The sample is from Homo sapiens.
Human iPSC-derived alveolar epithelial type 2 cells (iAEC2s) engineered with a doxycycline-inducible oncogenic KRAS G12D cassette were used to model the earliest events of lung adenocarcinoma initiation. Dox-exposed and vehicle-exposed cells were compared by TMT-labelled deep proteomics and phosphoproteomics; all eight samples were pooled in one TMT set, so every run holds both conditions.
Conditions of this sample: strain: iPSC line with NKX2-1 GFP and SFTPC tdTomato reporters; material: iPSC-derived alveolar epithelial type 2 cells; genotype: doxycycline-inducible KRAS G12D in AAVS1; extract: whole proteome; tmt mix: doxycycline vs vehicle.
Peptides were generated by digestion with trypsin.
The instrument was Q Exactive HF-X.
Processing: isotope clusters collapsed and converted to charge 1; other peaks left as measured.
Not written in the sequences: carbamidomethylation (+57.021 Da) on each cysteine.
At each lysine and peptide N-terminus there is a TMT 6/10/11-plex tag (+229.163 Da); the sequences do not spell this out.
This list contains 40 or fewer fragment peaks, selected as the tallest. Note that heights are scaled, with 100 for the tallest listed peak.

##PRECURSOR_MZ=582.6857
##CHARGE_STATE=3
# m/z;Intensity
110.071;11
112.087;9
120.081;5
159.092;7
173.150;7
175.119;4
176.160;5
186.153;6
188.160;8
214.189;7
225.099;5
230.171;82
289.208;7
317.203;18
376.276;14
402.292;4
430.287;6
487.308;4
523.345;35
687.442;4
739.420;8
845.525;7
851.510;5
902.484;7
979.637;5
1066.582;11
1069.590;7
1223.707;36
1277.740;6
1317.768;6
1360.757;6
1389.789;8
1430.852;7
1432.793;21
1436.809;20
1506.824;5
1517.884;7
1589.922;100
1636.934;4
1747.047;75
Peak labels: y1 +K at 376.276, y2 +F at 523.345, y4 +TD at 739.420, y5 +Y at 902.484, b1 +S at 317.203, b2 +L at 430.287, b3 +G at 487.308, b7 at 1223.707, a1 at 289.208, a2 at 402.292, imm F at 120.081, whole tag at 230.171
Proposed sequence: SLGKYTDFK
Match confidence: almost certain
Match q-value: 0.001; Protein's organism: Homo sapiens; Order taken from the database: T6-D7